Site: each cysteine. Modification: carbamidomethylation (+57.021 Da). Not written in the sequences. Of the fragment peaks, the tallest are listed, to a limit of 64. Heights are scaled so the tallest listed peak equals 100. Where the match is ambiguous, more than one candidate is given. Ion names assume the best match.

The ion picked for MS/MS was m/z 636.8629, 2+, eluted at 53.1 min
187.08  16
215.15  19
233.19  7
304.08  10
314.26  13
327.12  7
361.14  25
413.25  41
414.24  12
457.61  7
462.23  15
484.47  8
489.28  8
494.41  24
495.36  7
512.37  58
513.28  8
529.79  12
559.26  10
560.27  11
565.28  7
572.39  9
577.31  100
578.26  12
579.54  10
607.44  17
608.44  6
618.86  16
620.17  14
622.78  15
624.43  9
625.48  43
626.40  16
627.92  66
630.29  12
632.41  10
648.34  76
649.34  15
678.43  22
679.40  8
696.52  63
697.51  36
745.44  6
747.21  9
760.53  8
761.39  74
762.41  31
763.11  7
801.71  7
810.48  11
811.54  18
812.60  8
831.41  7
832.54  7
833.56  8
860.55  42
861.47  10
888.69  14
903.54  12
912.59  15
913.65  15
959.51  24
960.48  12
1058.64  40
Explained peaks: y(2)+ 304.08, y(3)+ 361.14, y(4)+ 462.23, y(5)+ 577.31, y(6)+ 648.34, y(7)+ 761.39, y(8)+ 860.55, y(9)+ 959.51, y(10)+ 1058.64, y(10)++ 529.79, b(2)+ 215.15, b(3)+ 314.26, b(4)+ 413.25, b(5)+ 512.37, b(6)+ 625.48, b(7)+ 696.52, b(8)+ 811.54, b(9)+ 912.59, y(5)-H2O+ 559.26, y(5)-NH3+ 560.27, y(6)-H2O+ 630.29, b(5)-H2O+ 494.41, b(6)-H2O+ 607.44, b(7)-H2O+ 678.43, a(2)+ 187.08, a(5)+ 484.47, parent-H2O++ 627.92, b(4)+ 13C 414.24, b(5)+ 13C 513.28, y(5)+ 13C 578.26, b(6)+ 13C 626.40, y(6)+ 13C 649.34, b(7)-H2O+ 13C 679.40, b(7)+ 13C 697.51, y(7)+ 13C 762.41, b(8)+ 13C 812.60, y(8)+ 13C 861.47, y(9)+ 13C 960.48
Candidates, best first:
#1 TIVVVIADTGER, probability 0.99
Modified residues: none
Molecular formula: C55H97N15O19
Calculated mass: 1271.7085 Da
Precursor error: +2.1 ppm
Backbone bonds with an ion: 9 of 11
Protein match: Cysteine synthase (H641_03205, U1FCR7)
Protein positions: 288-299
Species: Cutibacterium granulosum
Neutral mass: 1271.711 Da
Residues the ladder does not order: T1-I2, E11-R12

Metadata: The sample analysed here came from Cutibacterium granulosum DSM 20700. The digestion used trypsin. For these measurements the instrument was Orbitrap Fusion Lumos and fragmentation was done by CID. Expect fragment mass errors of up to 0.5 m/z.